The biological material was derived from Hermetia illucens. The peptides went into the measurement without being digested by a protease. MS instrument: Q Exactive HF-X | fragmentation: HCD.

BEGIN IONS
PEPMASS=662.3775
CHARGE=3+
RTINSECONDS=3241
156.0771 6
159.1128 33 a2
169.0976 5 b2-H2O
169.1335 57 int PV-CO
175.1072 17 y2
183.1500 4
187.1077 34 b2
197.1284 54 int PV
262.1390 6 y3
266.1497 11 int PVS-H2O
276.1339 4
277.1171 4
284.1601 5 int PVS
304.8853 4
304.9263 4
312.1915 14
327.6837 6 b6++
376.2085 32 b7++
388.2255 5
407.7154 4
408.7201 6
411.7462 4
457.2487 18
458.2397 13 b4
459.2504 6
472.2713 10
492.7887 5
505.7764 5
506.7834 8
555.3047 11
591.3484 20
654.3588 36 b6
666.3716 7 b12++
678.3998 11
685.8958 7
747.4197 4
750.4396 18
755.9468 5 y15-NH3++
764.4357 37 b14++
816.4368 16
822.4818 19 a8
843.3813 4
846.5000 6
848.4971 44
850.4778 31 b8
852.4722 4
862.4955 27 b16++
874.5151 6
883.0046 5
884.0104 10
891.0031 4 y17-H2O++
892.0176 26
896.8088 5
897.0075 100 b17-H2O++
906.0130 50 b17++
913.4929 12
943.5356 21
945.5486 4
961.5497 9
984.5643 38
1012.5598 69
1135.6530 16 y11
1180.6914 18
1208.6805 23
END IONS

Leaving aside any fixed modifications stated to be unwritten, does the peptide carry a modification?
No.

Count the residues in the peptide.
A total of 19 residues.

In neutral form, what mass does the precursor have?
1984.111 Da. Working: subtract the proton mass 1.00728 from the m/z, then multiply by 3.

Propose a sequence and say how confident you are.
SVDRPVPVPVERPVPVSVG
Probability: 99%

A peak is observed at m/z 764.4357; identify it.
m/z 764.4357: b14++, the first 14 residues (SVDRPVPVPVERPV), charge 2+.

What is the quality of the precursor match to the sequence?
theoretical_mz=662.3775; error=+0.1 ppm.

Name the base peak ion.
The ion at m/z 897.0075 is b17-H2O++, corresponding to the first 17 residues (SVDRPVPVPVERPVPVS), charge 2+ after loss of water.